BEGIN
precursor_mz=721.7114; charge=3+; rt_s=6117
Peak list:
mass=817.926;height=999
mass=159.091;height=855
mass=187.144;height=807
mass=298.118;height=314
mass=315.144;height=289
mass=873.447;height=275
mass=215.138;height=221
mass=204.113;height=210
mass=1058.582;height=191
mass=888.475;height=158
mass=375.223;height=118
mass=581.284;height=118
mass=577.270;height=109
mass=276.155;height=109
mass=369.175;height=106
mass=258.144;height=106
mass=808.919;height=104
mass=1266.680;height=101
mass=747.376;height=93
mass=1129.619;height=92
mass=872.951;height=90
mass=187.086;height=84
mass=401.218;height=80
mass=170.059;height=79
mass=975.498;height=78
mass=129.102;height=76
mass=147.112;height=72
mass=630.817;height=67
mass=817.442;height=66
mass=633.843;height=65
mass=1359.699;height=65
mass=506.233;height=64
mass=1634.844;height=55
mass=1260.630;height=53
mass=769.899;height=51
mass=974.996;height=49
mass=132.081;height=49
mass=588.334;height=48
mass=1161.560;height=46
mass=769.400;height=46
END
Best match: TLWQPGVDHAGIATQNVVEK
Confidence in the match: near certain
Molecular formula: C96H151N27O30
Order not shown by the fragments: T1-L2, G6-D8, G11-I12, T14-Q15, N16-V17
Ion assignments:
129.102  y1-H2O
147.112  y1
159.091  W immonium
187.144  a2
215.138  b2
258.144  y2-H2O
276.155  y2
315.144  internal WQ
369.175  internal PGVD
375.223  y3
401.218  b3
506.233  internal PGVDH
577.270  internal PGVDHA
588.334  y5
633.843  y12²⁺
769.400  y15²⁺
769.899  y15²⁺ M+1
808.919  y16-H2O²⁺
817.442  y7
817.926  y16²⁺
872.951  y17-H2O²⁺
873.447  y17-NH3²⁺
888.475  y8
974.996  y18²⁺
975.498  y18²⁺ M+1
1058.582  y10
1129.619  y11
1266.680  y12
1634.844  y16

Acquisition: Proteins extracted in Laemmli buffer with DTT, sonication, 95 °C, then urea; SDS-PAGE in-gel tryptic digest; label-free nanoLC-MS/MS on C18 with Q Exactive HF, data-dependent top-20 HCD; X!Tandem search against metagenomes. Recorded for this sample: organism: microbial mat metagenome (Epsilon- and Gammaproteobacteria); material: filamentous microbial biofilm; setting: shallow-water marine gas vent, about 3 m depth; extract: total protein, Laemmli buffer and urea, in-gel trypsin digest; method: label-free nanoLC-MS/MS, C18, Q Exactive HF, data-dependent acquisition. Digestion was done with trypsin.